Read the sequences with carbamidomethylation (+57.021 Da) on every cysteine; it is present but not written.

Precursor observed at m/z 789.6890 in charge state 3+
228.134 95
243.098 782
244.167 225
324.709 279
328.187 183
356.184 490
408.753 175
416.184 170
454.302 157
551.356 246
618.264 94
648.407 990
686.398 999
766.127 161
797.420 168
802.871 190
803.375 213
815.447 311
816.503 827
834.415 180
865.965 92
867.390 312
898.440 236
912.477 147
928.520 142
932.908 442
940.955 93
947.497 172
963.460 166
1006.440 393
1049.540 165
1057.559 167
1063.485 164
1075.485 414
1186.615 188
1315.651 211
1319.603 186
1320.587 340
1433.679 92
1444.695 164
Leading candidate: (+42.01)-AELFMECEEEELEPWQKK (prob. 0.99)
Modified residues: acetylation on the N-terminus | Error: +0.2 ppm | Intensity explained: 48% | Backbone bonds with an ion: 12 of 17 | Precursor neutral mass: 2366.045 Da
Ions assigned:
m/z 686.398: y5
m/z 243.098: b2
m/z 356.184: b3
m/z 932.908: y14 2+
m/z 1006.440: y15 2+
m/z 867.390: y13 2+
m/z 815.447: y6
m/z 803.375: y12 2+ iso1
m/z 1315.651: y10
m/z 802.871: y12 2+
m/z 1186.615: y9
m/z 328.187: a3
m/z 797.420: y6-H2O
m/z 1057.559: y8
m/z 1444.695: y11
m/z 928.520: y7

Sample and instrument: Material from Homo sapiens was analysed. Conditions of this sample: strain: U2OS; treatment: hydroxyurea; time: 24 h; extract: His10-SUMO-2 conjugate purification (denaturing). Fragmentation was done with HCD.